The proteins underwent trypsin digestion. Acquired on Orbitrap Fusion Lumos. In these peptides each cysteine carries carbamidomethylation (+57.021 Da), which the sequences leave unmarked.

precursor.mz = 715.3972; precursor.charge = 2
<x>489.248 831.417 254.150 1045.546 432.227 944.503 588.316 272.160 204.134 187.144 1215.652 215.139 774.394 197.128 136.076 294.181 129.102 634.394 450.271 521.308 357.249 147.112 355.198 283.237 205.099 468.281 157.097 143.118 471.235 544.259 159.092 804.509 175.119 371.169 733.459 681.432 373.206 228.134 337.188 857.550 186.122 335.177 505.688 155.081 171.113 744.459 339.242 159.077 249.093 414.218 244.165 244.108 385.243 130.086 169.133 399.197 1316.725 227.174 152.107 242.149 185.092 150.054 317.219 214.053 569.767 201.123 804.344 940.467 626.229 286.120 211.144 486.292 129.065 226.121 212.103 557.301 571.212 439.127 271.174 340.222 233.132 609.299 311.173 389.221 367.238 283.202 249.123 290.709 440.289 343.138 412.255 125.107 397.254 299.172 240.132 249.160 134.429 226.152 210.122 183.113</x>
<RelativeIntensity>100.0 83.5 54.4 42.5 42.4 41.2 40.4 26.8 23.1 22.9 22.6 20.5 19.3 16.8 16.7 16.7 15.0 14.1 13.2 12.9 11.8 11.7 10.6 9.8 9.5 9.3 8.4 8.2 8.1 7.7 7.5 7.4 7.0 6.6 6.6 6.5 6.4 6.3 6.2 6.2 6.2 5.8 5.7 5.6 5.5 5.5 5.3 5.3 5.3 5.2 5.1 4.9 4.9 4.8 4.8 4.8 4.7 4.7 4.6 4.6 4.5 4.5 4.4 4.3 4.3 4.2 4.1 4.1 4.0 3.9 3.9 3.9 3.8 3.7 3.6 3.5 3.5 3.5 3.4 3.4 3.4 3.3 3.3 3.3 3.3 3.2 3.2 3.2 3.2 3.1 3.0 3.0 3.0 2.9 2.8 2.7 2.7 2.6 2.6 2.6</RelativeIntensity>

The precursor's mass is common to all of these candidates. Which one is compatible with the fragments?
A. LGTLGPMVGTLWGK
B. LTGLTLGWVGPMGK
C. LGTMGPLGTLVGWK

Which one? B, LTGLTLGWVGPMGK.

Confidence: 0.99
Labelled peaks:
y5: 489.248
y8: 831.417
b3-H2O: 254.150
y10: 1045.546
y4: 432.227
y9: 944.503
y6: 588.316
b3: 272.160
y2: 204.134
a2: 187.144
y12: 1215.652
b2: 215.139
y7: 774.394
b2-H2O: 197.128
y1-H2O: 129.102
a4: 357.249
y1: 147.112
b5-H2O: 468.281
VG internal: 157.097
GL-CO internal: 143.118
imm W: 159.092
TGLT internal: 373.206
y2-H2O: 186.122
y3: 335.177
GP internal: 155.081
GL internal: 171.113
TG internal: 159.077
y4-H2O: 414.218
a3: 244.165
GW internal: 244.108
b4: 385.243
y1-NH3: 130.086
GPM internal: 286.120
b5: 486.292
Probable co-eluting peptide: TM(+15.99)M(+15.99)YQHADMAGAAVIAGVFK, 3+, precursor 715.34. Ions: y2 294.181, y4 450.271, y5 521.308, y6 634.394, y7 733.459